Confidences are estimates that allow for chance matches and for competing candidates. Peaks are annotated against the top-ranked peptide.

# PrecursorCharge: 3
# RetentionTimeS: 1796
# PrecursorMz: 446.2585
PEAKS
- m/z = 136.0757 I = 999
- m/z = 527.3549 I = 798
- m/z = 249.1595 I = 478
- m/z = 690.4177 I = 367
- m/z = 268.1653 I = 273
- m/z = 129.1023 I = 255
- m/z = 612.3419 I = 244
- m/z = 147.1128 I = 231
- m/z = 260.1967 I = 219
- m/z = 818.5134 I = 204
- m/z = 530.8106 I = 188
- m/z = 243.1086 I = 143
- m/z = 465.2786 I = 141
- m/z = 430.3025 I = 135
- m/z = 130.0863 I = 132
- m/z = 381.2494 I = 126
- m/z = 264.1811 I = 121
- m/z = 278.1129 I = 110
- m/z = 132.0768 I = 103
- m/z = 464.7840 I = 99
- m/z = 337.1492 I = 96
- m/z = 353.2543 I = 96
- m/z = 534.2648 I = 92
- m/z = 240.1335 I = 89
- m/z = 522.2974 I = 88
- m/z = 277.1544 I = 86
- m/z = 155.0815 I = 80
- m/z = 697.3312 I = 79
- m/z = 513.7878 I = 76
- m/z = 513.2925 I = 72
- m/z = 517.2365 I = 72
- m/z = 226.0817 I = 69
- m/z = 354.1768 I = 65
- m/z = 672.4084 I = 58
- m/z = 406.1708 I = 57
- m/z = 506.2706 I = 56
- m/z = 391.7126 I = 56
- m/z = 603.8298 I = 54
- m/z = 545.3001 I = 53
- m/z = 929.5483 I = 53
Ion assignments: 147.1128 y1 +K, 260.1967 y2 +L, 430.3025 y4 +GL, 527.3549 y5 +P, 264.1811 y5^2, 690.4177 y6 +Y, 818.5134 y7 +K, 530.8106 y9^2 +NQ, 612.3419 y10^2 +Y, 277.1544 b2 +LY, 129.1023 y1-H2O, 130.0863 y1-NH3, 929.5483 y8-NH3, 465.2786 y8-NH3^2, 522.2974 y9-NH3^2, 603.8298 y10-NH3^2, 249.1595 a2, 155.0815 int PG, 243.1086 int NQ, 268.1653 int PGL, 278.1129 int YN, 381.2494 int PGLL, 406.1708 int YNQ, 534.2648 int YNQK, 136.0757 immonium Y
Interpretation: LYNQKYPGLLK
Reliability: 99%
Elemental formula: C64H101N15O16 | Calculated monoisotopic mass: 1335.7551 Da | Mass error: -1.0 ppm | Bond coverage: 8 of 10 | Neutral mass: 1335.754 Da | Order not fixed by the main ion series: N3-Q4, G8-L9

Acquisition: Sample details: run type: standard. Fragmentation | HCD. Origin: chemical peptide synthesis.